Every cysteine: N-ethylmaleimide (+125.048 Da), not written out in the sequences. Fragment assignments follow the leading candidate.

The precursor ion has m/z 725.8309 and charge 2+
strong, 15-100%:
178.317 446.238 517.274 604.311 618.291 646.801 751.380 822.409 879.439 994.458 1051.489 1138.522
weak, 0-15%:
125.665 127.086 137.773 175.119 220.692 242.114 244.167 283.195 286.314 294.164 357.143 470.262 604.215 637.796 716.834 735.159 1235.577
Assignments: 175.12 is y1, 242.11 is int(GPS), 357.14 is int(PSGD), 446.24 is y4, 517.27 is y5, 604.31 is y6, 618.29 is y13++, 637.80 is y14-H2O++, 646.80 is y14++, 716.83 is prec-H2O++, 751.38 is y7, 822.41 is y8, 879.44 is y9, 994.46 is y10, 1051.49 is y11, 1138.52 is y12, 1235.58 is y13
What it could be:
1. SAGPSGDGAFSAPSSR - almost certain, 99%
Modified residues: none
Precursor mass error: -0.8 ppm
Backbone bonds with an ion: 12 of 15
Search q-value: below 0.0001
Protein's organism: Rhodotorula toruloides
Peptide ends: one end was not made by the enzyme
Order taken from the database: S1-A2, P13-S15

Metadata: Organisms in this study: Yarrowia lipolytica and Rhodotorula toruloides. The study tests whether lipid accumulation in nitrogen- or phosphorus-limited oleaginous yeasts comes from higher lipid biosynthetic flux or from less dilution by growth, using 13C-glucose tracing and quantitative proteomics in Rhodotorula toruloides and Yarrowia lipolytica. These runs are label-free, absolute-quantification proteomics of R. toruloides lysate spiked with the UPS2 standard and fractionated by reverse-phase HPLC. Sample details: strain: IFO0880; material: cells; method: label-free data-dependent acquisition, Orbitrap Fusion Lumos. Enzyme used for proteolysis: trypsin. Dissociation method: HCD.